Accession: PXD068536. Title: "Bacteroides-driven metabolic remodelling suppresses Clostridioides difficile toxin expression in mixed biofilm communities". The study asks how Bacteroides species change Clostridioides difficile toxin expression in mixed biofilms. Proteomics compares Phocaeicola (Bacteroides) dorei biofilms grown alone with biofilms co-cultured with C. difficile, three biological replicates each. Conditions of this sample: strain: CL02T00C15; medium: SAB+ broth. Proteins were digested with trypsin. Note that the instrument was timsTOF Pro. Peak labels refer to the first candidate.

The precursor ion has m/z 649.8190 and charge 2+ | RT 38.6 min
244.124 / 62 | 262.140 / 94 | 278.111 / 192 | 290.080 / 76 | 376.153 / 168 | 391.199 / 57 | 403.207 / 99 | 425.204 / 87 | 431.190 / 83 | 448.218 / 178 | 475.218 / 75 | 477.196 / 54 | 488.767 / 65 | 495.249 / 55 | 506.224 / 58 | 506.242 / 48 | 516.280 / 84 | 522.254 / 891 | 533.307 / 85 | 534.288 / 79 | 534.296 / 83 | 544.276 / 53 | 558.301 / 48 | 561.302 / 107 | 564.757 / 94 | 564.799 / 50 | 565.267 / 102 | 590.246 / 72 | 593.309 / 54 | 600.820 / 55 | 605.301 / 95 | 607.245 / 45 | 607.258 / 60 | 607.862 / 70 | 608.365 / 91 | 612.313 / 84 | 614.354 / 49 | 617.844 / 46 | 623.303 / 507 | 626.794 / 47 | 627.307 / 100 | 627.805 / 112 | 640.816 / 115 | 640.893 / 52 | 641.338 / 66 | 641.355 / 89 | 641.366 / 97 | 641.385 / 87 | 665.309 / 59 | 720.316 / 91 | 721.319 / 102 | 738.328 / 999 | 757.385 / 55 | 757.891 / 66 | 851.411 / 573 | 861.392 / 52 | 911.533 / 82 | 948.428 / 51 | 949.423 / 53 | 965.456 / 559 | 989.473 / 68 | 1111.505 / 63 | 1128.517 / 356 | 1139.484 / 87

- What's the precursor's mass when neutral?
  Neutral mass: 1297.623 Da; formula: (m/z − 1.00728) × 2.

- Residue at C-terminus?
  K, that is, lysine.

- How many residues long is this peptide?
  11 amino acid residues.

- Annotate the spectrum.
  262.140 [y2], 425.204 [y3], 522.254 [y4], 623.303 [y5], 738.328 [y6], 851.411 [y7], 965.456 [y8], 1128.517 [y9], 564.757 [y9++], 448.218 [b4], 561.302 [b5], 720.316 [y6-H2O], 948.428 [y8-NH3], 431.190 [b4-NH3], 544.276 [b5-NH3], 533.307 [a5], 640.816 [prec-H2O++], 278.111 [internal-YN], 391.199 [internal-IYN], 477.196 [internal-DTPY], 506.224 [internal-YNLD], 949.423 [y8-NH3 M+1]

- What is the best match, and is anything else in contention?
  GIYNLDTPYDK (prob. 99%)